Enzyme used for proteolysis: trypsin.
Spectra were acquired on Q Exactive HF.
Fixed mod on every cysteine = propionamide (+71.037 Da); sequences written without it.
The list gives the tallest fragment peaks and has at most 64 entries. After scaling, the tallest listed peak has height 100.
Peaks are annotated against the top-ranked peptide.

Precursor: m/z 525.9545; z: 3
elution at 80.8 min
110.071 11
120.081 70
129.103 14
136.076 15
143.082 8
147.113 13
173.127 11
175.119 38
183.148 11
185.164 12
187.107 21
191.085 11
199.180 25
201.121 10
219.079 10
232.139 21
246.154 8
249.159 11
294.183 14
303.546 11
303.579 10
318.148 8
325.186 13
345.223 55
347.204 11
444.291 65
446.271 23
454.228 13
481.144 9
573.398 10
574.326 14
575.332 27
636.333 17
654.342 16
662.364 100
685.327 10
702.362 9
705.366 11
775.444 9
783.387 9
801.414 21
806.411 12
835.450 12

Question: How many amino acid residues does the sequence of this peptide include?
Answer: A total of 14 residues.

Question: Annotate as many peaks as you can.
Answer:
175.119: y1 +R
232.139: y2 +G
345.223: y3 +I
444.291: y4 +V
575.332: y5 +M
662.364: y6 +S
775.444: y7 +I
654.342: b6
801.414: b7 +F
636.333: b6-H2O
173.127: int IS-CO
191.085: int SM-CO
201.121: int IS
219.079: int SM
318.148: int SMV
325.186: int PIN
454.228: int PINE
120.081: imm(F)

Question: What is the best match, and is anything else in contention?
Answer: VPINETFISMVIGR - confident
Probable second peptide in the scan: LLLLDTVTMQVTAR (3+), giving y2 246.154, y3 347.204, y4 446.271, y5 574.326, y6 705.366, y7 806.411